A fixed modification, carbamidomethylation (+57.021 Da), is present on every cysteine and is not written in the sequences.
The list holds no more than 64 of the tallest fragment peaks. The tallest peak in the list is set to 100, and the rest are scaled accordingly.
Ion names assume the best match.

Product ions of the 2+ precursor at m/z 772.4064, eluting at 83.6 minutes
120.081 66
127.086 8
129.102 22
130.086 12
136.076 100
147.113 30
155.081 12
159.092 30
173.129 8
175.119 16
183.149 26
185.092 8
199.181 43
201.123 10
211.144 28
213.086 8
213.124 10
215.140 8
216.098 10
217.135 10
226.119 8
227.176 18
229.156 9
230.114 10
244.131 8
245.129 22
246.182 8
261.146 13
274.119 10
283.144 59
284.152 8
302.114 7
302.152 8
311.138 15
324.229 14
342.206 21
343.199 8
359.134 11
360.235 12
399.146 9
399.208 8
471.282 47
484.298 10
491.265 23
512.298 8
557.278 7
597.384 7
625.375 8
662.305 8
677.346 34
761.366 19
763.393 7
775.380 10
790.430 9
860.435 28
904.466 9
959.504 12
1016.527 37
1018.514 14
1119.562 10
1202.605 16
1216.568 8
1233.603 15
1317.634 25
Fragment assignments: {"y1": 147.113, "y6": 761.366, "y7": 860.435, "y8": 959.504, "y9": 1016.527, "y10": 1202.605, "y11": 1317.634, "b2": 227.176, "b3": 342.206, "y1-18": 129.102, "y1-17": 130.086, "a2": 199.181, "prec-18(2+)": 763.393, "int DWG": 359.134, "W immonium": 159.092}
Proposed peptide: ILDWGVVNEEELK (0.99)
Modifications: none | Share of listed intensity explained: 29% | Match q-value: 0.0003 | From protein: Pyruvate dehydrogenase E1 component subunit alpha (PDA1, A0ABP0BWF5) | Measured neutral mass: 1542.798 Da | Residues the ladder does not order: N8-L12
Likely interfering peptide: YFNTNNIWMNVK (2+), giving y2 246.182, b2 311.138, y4 491.265, y5 677.346, y6 790.430, y7 904.466, y8 1018.514, y9 1119.562, y10 1233.603

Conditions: Organism(s): Sporothrix sp. The proteins had been digested by trypsin. Fragmentation by HCD; spectra measured on Orbitrap Exploris 480.